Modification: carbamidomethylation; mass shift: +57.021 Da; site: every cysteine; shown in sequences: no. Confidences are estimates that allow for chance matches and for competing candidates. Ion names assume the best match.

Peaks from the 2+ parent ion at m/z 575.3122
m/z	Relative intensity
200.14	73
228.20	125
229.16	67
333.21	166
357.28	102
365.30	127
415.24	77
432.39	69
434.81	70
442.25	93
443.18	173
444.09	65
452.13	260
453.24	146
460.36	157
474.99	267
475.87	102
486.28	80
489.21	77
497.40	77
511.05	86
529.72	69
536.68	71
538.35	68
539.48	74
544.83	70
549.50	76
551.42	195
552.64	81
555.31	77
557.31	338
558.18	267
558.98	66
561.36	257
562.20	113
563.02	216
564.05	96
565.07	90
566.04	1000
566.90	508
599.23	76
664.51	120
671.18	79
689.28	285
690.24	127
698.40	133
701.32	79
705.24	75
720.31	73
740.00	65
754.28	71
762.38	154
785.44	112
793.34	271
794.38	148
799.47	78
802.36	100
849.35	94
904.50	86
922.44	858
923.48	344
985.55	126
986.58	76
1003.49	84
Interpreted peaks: 228.20 (b2); 357.28 (b3); 365.30 (y3); 452.13 (y4); 486.28 (b4); 551.42 (y5); 566.04 (prec-H2O++); 599.23 (b5); 664.51 (y6); 698.40 (b6); 785.44 (b7); 793.34 (y7); 794.38 (y7 13C); 904.50 (y8-H2O or a8); 922.44 (y8); 923.48 (y8 13C); 985.55 (b9-H2O); 1003.49 (b9)
Candidate: NLEELVSFAK
Match probability: 99%
Alternatives: none close
PTMs: none; Formula: C52H84N12O17; Calculated mass: 1148.6077 Da; Mass error: +1.8 ppm; Bonds covered: 7 of 9; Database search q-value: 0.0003; Source protein: Aminotransferase class I/classII large domain-containing protein (KP509_11G029400, A0A8T2TR28); Neutral mass: 1148.610 Da

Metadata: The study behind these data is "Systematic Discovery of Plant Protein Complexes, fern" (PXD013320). Sample source (organism): Ceratopteris richardii. The sample: run type: fraction series; material: frond extract; extract: native extract, size exclusion chromatography. Protease used: trypsin. The spectra were recorded on Orbitrap Fusion. Fragment masses are of low resolution, good to about 0.5 m/z.